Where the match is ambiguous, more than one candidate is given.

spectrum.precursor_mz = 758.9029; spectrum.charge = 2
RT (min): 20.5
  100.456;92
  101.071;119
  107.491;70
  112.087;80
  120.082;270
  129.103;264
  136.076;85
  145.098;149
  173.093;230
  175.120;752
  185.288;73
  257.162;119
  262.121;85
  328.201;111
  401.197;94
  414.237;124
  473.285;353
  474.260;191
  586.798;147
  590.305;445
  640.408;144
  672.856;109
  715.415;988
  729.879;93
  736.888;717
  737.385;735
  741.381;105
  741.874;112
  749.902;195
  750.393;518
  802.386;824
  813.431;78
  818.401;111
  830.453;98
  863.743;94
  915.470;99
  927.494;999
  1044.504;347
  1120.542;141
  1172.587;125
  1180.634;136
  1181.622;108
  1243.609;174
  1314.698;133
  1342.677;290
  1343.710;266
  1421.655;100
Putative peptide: TAFNRPDLEQAVR
Posterior probability: 99%
Mods: none
Precursor error: +7.8 ppm
Explained intensity: 65%
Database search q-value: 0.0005
Residues the ladder does not order: T1-A2, F3-R5
Annotation:
  100.456;92 "?"
  101.071;119 "imm Q"
  107.491;70 "?"
  112.087;80 "imm R-NH3"
  120.082;270 "imm F"
  129.103;264 "?"
  136.076;85 "?"
  145.098;149 "a2+"
  173.093;230 "b2+"
  175.120;752 "y1+"
  185.288;73 "?"
  257.162;119 "y2-NH3+"
  262.121;85 "internal FN"
  328.201;111 "y3-NH3+"
  401.197;94 "?"
  414.237;124 "?"
  473.285;353 "y4+"
  474.260;191 "?"
  586.798;147 "b10++"
  590.305;445 "b5+"
  640.408;144 "?"
  672.856;109 "y11++"
  715.415;988 "y6+"
  729.879;93 "?"
  736.888;717 "?"
  737.385;735 "?"
  741.381;105 "?"
  741.874;112 "?"
  749.902;195 "prec-H2O++"
  750.393;518 "prec-NH3++"
  802.386;824 "b7+"
  813.431;78 "?"
  818.401;111 "?"
  830.453;98 "y7+"
  863.743;94 "?"
  915.470;99 "b8+"
  927.494;999 "y8+"
  1044.504;347 "b9+"
  1120.542;141 "?"
  1172.587;125 "b10+"
  1180.634;136 "?"
  1181.622;108 "?"
  1243.609;174 "b11+"
  1314.698;133 "?"
  1342.677;290 "b12+"
  1343.710;266 "?"
  1421.655;100 "?"

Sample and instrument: Origin (species): Desulfofundulus sp. TPOSR. Recorded for this sample: strain: TPOSR (DSM 110707); genome: GCF_011393055.1; material: cells; treatment: methanol (20 mM) as electron donor; time: mid-exponential phase. Digest: trypsin. The peptide ions were fragmented by HCD; the mass spectrometer was Orbitrap Exploris 480.